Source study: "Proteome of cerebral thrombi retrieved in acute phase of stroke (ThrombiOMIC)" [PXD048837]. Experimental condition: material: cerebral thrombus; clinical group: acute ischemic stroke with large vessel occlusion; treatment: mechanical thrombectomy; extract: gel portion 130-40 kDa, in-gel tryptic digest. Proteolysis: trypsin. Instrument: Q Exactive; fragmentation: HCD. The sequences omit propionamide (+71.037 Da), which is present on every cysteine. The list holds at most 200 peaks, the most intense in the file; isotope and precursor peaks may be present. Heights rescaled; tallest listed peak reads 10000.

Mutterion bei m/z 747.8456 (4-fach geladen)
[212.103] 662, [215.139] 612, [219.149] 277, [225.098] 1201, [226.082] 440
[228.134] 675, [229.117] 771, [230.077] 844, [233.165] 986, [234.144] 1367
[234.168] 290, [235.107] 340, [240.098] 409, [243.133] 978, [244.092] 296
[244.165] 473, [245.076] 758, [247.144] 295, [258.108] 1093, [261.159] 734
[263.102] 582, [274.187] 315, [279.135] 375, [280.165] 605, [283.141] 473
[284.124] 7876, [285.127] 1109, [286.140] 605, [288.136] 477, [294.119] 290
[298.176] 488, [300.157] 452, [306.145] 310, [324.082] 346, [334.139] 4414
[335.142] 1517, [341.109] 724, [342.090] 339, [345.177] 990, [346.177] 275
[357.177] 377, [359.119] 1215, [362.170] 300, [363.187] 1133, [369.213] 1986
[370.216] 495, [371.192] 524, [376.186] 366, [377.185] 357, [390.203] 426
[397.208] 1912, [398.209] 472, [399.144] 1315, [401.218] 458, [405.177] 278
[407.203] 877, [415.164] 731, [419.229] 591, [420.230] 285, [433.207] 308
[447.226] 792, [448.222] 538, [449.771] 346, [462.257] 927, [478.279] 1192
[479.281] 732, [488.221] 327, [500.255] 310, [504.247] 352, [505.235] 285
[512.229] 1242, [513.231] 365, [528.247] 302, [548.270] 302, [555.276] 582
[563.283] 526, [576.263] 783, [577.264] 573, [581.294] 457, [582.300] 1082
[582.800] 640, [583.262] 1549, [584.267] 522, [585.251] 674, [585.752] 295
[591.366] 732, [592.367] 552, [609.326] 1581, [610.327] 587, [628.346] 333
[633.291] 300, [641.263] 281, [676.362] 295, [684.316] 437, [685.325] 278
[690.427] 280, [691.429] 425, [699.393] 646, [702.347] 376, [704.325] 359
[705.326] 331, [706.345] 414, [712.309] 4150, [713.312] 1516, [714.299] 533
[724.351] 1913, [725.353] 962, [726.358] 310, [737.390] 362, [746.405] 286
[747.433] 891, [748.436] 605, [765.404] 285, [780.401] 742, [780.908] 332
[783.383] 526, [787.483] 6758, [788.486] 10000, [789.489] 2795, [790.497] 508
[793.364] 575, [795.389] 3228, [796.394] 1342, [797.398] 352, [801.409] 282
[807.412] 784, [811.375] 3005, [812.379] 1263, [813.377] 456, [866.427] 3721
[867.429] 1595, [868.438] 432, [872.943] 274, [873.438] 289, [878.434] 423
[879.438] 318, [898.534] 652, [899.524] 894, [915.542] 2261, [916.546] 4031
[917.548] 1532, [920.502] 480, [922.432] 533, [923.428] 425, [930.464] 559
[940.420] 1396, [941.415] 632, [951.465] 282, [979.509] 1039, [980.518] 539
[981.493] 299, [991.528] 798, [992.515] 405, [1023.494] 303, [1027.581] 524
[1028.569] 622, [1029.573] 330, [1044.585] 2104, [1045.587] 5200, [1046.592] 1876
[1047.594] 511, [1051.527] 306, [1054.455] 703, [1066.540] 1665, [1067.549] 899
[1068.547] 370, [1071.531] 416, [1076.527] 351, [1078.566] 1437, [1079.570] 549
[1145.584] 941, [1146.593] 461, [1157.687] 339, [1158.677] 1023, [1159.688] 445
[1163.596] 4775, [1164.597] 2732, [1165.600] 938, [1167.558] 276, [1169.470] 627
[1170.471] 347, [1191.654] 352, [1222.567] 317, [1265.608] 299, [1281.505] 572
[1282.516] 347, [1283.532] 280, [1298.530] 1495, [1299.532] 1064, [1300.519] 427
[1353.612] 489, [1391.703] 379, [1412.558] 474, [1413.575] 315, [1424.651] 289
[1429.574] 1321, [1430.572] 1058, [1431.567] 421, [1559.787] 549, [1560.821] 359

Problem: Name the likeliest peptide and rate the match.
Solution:
- SHCIAEVENDEMPADLPSLAADFVESK 0.99

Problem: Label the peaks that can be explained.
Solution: 225.098 b2, 234.144 y2, 258.108 int. AAD, 280.165 int. LPS-H2O, 284.124 int. PAD, 285.127 int. PAD M+1, 298.176 int. LPS, 300.157 int. AEV, 334.139 int. ADF, 335.142 int. ADF M+1, 341.109 int. END-H2O, 345.177 y3-H2O, 346.177 y3-H2O M+1, 359.119 int. END, 362.170 int. DFV, 363.187 y3, 369.213 int. PSLA, 370.216 int. PSLA M+1, 371.192 int. LAAD, 376.186 int. FVE, 397.208 int. PADL, 398.209 int. PADL M+1, 399.144 b3, 405.177 int. AADF, 415.164 int. MPAD, 433.207 int. ADFV, 462.257 y4, 512.229 b4, 513.231 b4 M+1, 555.276 int. PSLAAD, 581.294 int. PADLPS, 582.300 y11^2+, 582.800 y11^2+ M+1, 583.262 b5, 584.267 b5 M+1, 585.251 b10^2+, 585.752 b10^2+ M+1, 609.326 y5, 610.327 y5 M+1, 684.316 a6, 685.325 a6 M+1, 706.345 y6-H2O, 712.309 b6, 713.312 b6 M+1, 724.351 y6, 725.353 y6 M+1, 726.358 y6 M+2, 780.401 y15^2+, 780.908 y15^2+ M+1, 783.383 a7, 793.364 b7-H2O, 795.389 y7, 796.394 y7 M+1, 797.398 y7 M+2, 811.375 b7, 812.379 b7 M+1, 813.377 b7 M+2, 866.427 y8, 867.429 y8 M+1, 868.438 y8 M+2, 940.420 b8, 941.415 b8 M+1, 979.509 y9, 980.518 y9 M+1, 1054.455 b9, 1066.540 y10, 1067.549 y10 M+1, 1068.547 y10 M+2, 1145.584 y11-H2O, 1146.593 y11-H2O M+1, 1163.596 y11, 1164.597 y11 M+1, 1165.600 y11 M+2, 1281.505 b11-NH3, 1282.516 b11-NH3 M+1, 1298.530 b11, 1299.532 b11 M+1, 1391.703 y13, 1412.558 b12-NH3, 1429.574 b12, 1430.572 b12 M+1, 1431.567 b12 M+2, 1559.787 y15